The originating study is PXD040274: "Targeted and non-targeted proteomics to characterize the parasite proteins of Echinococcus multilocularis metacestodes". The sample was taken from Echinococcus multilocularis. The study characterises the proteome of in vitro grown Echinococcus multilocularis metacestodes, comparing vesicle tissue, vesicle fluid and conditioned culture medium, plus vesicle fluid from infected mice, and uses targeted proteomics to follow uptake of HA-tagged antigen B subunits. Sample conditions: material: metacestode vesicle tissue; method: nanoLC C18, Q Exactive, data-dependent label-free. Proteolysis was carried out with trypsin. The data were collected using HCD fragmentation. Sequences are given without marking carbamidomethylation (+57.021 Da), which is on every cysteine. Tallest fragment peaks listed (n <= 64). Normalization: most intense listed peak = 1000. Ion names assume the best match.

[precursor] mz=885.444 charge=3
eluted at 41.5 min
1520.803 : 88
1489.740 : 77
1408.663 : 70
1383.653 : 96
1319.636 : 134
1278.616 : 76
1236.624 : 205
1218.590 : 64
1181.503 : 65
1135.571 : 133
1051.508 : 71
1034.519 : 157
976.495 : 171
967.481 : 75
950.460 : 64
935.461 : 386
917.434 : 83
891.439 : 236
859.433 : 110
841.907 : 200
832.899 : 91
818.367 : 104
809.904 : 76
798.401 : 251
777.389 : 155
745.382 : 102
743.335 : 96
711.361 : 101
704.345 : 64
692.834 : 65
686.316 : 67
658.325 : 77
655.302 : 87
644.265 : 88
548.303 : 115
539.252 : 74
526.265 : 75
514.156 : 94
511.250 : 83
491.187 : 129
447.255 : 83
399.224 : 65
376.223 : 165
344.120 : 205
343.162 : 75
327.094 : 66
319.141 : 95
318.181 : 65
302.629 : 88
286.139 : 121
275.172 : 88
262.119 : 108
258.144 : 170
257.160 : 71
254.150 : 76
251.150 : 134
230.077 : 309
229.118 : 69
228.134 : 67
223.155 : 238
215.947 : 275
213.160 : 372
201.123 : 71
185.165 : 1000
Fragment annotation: 275.17 [y2 +QK], 376.22 [y3 +T], 447.26 [y4 +A], 548.30 [y5 +T], 711.36 [y6 +Y], 798.40 [y7 +S], 935.46 [y8 +H], 1034.52 [y9 +V], 1135.57 [y10 +T], 1236.62 [y11 +T], 1383.65 [y12 +M(+15.99)], 777.39 [y14^2+ +GL], 841.91 [y15^2+ +E], 891.44 [y16^2+ +V], 976.50 [y18^2+ +GI], 213.16 [b2 +VI], 257.16 [y2-H2O], 258.14 [y2-NH3], 917.43 [y8-H2O], 745.38 [y14-CH4SO^2+], 809.90 [y15-CH4SO^2+], 832.90 [y15-H2O^2+], 967.48 [y18-H2O^2+], 539.25 [b5-NH3], 686.32 [b6-NH3], 743.34 [b7-NH3], 185.17 [a2], 201.12 [int. TV], 228.13 [int. IN], 229.12 [int. VE], 230.08 [int. ND], 262.12 [int. NF], 286.14 [int. VEG], 318.18 [int. FGI], 319.14 [int. NFG], 343.16 [int. IND], 344.12 [int. NDN], 399.22 [int. GIVE], 491.19 [int. NDNF]
Candidate peptides:
1. VINDNFGIVEGLM(+15.99)TTVHSYTATQK - 0.99
Modified residues: oxidation on M13
Theoretical neutral mass: 2653.3058 Da
Matched intensity: 72%
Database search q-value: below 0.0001
Measured neutral mass: 2653.310 Da
Residues the ladder does not order: V1-I2, N3-F6, G7-I8, G11-L12, Q23-K24